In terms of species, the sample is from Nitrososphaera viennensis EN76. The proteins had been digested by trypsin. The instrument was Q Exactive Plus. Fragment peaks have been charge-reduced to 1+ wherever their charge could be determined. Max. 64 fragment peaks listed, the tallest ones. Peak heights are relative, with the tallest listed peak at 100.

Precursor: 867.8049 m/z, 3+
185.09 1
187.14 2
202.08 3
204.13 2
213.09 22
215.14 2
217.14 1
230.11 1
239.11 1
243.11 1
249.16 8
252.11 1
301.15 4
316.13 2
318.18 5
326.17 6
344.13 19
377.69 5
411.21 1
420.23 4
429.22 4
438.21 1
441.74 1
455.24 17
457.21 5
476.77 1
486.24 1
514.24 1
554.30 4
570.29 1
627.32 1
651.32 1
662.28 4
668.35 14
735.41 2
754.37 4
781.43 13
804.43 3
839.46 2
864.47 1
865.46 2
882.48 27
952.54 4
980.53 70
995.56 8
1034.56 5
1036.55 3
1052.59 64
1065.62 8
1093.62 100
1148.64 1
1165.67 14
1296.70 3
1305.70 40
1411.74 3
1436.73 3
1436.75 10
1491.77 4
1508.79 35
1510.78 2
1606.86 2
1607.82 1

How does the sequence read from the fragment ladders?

Charge 3+ and m/z 867.8049 put the neutral mass of the precursor at 2600.393 Da.

Reading from the C-terminal end, the y series starts at water plus a proton (19.018):
y2 204.13: +185.11 = a mass that would fit G + K
y3 318.18: +114.05 = N
y4 455.24: +137.06 = H
y5 554.30: +99.06 = V
y6 668.35: +114.05 = N
y7 781.43: +113.08 = L/I
y8 882.48: +101.05 = T
y9 995.56: +113.08 = L/I
y10 1052.59: +57.03 = G
y11 1165.67: +113.08 = L/I
y12 1296.70: +131.03 = M
y13 1411.74: +115.04 = D
y14 1508.79: +97.05 = P
Interval from the last y ion to the full peptide (MH+): 1092.61 = an open gap

Here is the b series, read from the N-terminus and starting from a proton (1.007):
b2 239.11: +238.10 = a mass that would fit H + T
b? 754.37: +515.26 = an open gap
b? 980.53: +226.16 = tentatively L/I + L/I
b? 1093.62: +113.09 = L/I
b? 1305.70: +212.08 = a mass that would fit D + P
b? 1436.73: +131.03 = M

Sequence with mass gaps: [238.10][515.26][226.16]LPDMLGLTLNVHN[185.11]. Each L may be isoleucine.

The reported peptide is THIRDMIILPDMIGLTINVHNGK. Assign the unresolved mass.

238.10 = TH (calculated 238.107)
515.26 = IRDM (calculated 515.253)
226.16 = II (calculated 226.168)
185.11 = GK (calculated 185.116)
Peptide mass: 2600.393 Da (calculated).

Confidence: 99%
Annotated peaks:
  185.09 internal PD-CO
  187.14 internal LT-CO
  204.13 y2+
  213.09 internal PD
  215.14 internal LT
  239.11 b2+
  252.11 internal HN
  301.15 y3-NH3+
  318.18 y3+
  326.17 internal LPD
  344.13 internal PDM
  377.69 b6++
  438.21 y4-NH3+
  441.74 y8++
  455.24 y4+
  457.21 internal LPDM
  554.30 y5+
  627.32 internal PDMIGL
  651.32 y6-NH3+
  668.35 y6+
  754.37 b6+
  781.43 y7+
  864.47 y8-H2O+
  882.48 y8+
  952.54 a8+
  980.53 b8+
  995.56 y9+
  1052.59 y10+
  1065.62 a9+
  1093.62 b9+
  1148.64 y11-NH3+
  1165.67 y11+
  1296.70 y12+
  1305.70 b11+
  1411.74 y13+
  1436.73 b12+
  1491.77 y14-NH3+
  1508.79 y14+